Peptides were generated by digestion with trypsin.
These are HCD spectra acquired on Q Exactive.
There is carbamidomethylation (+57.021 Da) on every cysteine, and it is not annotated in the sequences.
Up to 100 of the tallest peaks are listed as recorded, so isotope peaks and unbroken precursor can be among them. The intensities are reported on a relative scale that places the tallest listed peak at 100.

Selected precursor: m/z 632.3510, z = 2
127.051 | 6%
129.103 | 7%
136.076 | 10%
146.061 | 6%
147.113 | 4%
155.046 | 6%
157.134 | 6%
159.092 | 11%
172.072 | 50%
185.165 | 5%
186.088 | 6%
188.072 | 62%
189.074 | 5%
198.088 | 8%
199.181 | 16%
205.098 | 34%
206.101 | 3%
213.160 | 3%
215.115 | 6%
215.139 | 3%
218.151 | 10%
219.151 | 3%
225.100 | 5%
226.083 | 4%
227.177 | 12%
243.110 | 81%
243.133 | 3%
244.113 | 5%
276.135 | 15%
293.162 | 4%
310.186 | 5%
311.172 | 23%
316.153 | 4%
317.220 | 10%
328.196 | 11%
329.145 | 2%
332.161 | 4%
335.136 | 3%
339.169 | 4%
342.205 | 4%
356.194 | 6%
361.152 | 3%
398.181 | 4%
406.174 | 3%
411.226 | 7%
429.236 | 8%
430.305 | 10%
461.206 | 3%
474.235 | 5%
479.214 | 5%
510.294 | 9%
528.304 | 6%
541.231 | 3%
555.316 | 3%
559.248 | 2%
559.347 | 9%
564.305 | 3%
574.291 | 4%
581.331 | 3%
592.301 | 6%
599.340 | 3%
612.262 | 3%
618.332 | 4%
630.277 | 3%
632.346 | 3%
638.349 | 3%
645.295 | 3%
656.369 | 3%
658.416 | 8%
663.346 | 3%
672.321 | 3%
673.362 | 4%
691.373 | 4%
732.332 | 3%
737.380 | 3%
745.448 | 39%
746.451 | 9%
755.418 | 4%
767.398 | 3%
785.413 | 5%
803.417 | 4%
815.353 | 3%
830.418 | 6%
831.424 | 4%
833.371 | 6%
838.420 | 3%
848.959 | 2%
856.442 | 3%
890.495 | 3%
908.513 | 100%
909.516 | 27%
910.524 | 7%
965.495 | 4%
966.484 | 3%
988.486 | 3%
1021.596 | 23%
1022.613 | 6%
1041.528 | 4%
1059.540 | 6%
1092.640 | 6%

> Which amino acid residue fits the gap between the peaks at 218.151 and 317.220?
The gap equals 99.069 and corresponds to valine (V), which has a residue mass of 99.068.

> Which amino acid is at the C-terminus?
Residue: lysine (K).

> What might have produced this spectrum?
GNAIYSVELVAK, probability 0.99

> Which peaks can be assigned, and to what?
147.11 y1; 218.15 y2; 317.22 y3; 430.31 y4; 559.35 y5; 658.42 y6; 745.45 y7; 908.51 y8; 1021.60 y9; 1092.64 y10; 172.07 b2; 243.11 b3; 356.19 b4; 129.10 y1-18; 890.50 y8-18; 155.05 b2-17; 225.10 b3-18; 226.08 b3-17; 339.17 b4-17; 215.12 a3; 185.17 internal LV-28; 186.09 internal NA; 213.16 internal LV; 215.14 internal EL-28; 243.13 internal EL; 316.15 internal SVE; 342.21 internal VEL; 429.24 internal SVEL; 479.21 internal YSVE; 136.08 Imm-Y; 244.11 b3+i; 746.45 y7+i; 909.52 y8+i; 910.52 y8+2i

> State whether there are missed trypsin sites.
None present.

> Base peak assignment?
m/z 908.513 is assigned as y8, that is, the last 8 residues (YSVELVAK), charge 1+.

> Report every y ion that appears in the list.
y1, y2, y3, y4, y5, y6, y7, y8, y9 and y10.